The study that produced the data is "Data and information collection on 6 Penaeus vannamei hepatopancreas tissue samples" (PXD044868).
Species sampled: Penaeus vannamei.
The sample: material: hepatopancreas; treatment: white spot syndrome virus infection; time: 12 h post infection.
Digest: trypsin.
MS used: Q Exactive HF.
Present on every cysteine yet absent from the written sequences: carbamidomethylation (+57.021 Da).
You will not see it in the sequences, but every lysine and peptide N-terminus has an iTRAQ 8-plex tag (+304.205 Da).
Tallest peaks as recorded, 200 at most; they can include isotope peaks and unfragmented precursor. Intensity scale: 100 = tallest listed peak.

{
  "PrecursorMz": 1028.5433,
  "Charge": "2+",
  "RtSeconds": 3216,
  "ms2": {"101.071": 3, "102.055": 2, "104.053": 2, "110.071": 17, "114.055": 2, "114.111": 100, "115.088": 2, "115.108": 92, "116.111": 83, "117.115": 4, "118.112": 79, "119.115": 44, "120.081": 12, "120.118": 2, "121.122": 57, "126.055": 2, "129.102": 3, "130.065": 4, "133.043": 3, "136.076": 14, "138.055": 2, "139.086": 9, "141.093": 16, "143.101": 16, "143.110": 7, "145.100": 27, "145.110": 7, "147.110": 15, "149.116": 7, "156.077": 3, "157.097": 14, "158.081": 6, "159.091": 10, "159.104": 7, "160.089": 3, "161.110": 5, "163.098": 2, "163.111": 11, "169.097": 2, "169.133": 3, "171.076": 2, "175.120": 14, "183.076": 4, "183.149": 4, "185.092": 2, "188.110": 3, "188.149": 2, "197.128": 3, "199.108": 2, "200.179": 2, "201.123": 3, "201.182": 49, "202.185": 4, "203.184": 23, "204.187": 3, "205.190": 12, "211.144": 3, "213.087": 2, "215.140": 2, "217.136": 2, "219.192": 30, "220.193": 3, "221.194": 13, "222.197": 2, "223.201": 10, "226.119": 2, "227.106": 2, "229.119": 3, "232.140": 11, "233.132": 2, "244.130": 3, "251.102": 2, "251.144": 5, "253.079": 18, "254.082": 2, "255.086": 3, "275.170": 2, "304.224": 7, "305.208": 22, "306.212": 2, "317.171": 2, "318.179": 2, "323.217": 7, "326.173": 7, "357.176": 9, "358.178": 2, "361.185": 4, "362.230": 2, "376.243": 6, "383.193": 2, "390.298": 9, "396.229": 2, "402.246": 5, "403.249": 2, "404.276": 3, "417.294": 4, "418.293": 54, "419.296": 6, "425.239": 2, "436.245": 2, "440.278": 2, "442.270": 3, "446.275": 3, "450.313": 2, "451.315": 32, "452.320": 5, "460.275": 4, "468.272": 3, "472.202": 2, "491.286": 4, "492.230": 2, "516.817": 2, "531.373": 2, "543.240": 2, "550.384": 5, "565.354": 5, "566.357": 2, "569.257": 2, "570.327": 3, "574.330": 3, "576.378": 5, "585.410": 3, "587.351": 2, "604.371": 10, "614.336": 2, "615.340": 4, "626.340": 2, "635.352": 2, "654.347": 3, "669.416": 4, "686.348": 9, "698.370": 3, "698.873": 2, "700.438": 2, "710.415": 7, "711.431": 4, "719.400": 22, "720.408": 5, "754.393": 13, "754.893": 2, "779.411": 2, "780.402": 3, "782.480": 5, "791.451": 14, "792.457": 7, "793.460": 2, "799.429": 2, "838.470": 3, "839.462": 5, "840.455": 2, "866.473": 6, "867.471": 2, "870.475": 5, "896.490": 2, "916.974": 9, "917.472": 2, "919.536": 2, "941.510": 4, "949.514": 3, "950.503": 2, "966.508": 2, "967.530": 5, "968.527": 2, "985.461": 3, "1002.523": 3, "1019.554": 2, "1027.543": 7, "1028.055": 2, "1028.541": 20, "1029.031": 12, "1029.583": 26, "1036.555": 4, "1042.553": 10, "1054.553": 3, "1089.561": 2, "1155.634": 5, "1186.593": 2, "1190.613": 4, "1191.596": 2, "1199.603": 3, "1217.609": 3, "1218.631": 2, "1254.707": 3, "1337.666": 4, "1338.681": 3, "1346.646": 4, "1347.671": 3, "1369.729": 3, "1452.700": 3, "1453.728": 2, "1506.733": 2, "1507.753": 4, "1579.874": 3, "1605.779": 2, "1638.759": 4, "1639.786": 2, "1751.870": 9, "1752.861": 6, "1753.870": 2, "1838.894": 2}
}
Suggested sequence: LWDFTSYECVK
Confidence: 99%
Elemental formula: C81[13C]14H142N20[15N]2O26S
Bond coverage: 10 of 10
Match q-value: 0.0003
Precursor neutral mass: 2055.072 Da
Residues the ladder does not order: none
Ion assignments: tag reporter 114.111; tag reporter 115.108; tag reporter 116.111; tag reporter 118.112; tag reporter 121.122; b1 418.293; tag reporter 119.115; y1 451.315; b3 719.400; immonium Y 136.076; immonium W 159.091; b2 604.371; a1 390.298; y3 710.415; b4 866.473; b1+i 419.296; y4 839.462; b5 967.530; y1+i 452.320; b3+i 720.408; y2 550.384; a2 576.378; b8 1346.646; y8 1337.666; y10 1638.759; y7 1190.613; tag reporter 117.115; b6-18 1036.555; y5 1002.523; immonium C(cam) 133.043; a4 838.470; b7 1217.609; y9 1452.700; b5-18 949.514; y8+i 1338.681; b6 1054.553; b7-18 1199.603; b4+i 867.471; immonium E 102.055; tag reporter 120.118; y6 1089.561; b10 1605.779; b5+i 968.527